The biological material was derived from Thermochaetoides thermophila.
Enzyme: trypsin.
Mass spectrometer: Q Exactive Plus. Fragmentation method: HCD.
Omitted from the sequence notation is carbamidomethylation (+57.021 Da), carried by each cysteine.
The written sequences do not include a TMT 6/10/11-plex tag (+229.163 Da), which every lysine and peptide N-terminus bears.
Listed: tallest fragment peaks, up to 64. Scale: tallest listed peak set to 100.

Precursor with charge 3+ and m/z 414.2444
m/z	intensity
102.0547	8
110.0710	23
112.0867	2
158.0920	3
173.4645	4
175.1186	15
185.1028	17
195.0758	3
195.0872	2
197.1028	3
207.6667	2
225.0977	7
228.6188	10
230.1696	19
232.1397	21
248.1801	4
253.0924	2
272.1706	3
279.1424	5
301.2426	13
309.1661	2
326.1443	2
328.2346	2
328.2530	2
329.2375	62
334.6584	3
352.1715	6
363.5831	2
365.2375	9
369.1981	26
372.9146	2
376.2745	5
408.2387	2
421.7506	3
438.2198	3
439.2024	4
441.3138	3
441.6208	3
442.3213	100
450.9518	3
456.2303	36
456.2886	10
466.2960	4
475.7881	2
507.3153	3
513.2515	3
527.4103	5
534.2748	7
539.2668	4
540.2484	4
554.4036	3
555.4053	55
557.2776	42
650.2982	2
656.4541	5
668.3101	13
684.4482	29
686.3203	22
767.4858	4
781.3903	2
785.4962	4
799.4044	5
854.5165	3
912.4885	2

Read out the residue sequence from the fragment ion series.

At charge 3+, a precursor m/z of 414.2444 gives a neutral mass of 1239.711 Da.

Here is the y series, read from the C-terminus and starting from water plus a proton (19.018):
y1 175.1186: +156.1008 = R
y2 232.1397: +57.0211 = G
y3 369.1981: +137.0584 = H
y4 456.2303: +87.0322 = S
y5 557.2776: +101.0473 = T
y6 686.3203: +129.0427 = E
y7 799.4044: +113.0841 = L/I
y8 912.4885: +113.0841 = L/I
The last y ion falls 328.23 short of MH+, which corresponds to V with the terminal +229.16

Series: b; read from: N-terminus; start: a proton (1.007):
b1 329.2375: +328.2302 = V with the terminal +229.16
b2 442.3213: +113.0838 = L/I
b3 555.4053: +113.0840 = L/I
b4 684.4482: +129.0429 = E
b5 785.4962: +101.0480 = T

The peptide in the match is VILETSHGR, at 1239.714 Da by calculation. Note that the steps do not separate L from I.

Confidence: 99%
Matched peaks: 442.3213: b2 | 329.2375: b1 | 555.4053: b3 | 557.2776: y5 | 456.2303: y4 | 684.4482: b4 | 369.1981: y3 | 110.0710: imm H | 686.3203: y6 | 232.1397: y2 | 230.1696: cleaved tag | 185.1028: y3²⁺ | 175.1186: y1 | 668.3101: y6-H2O | 301.2426: a1 | 228.6188: y4²⁺ | 102.0547: imm E | 225.0977: int SH | 352.1715: y3-NH3 | 656.4541: a4 | 279.1424: y5²⁺ | 799.4044: y7 | 527.4103: a3 | 767.4858: b5-H2O | 439.2024: y4-NH3 | 539.2668: y5-H2O | 540.2484: y5-NH3 | 785.4962: b5 | 438.2198: y4-H2O | 334.6584: y6-H2O²⁺ | 158.0920: y1-NH3 | 197.1028: int SH-CO | 854.5165: b6-H2O | 195.0872: int HG | 112.0867: imm R-NH3 | 408.2387: precursor-H2O³⁺ | 912.4885: y8 | 781.3903: y7-H2O | 326.1443: int TSH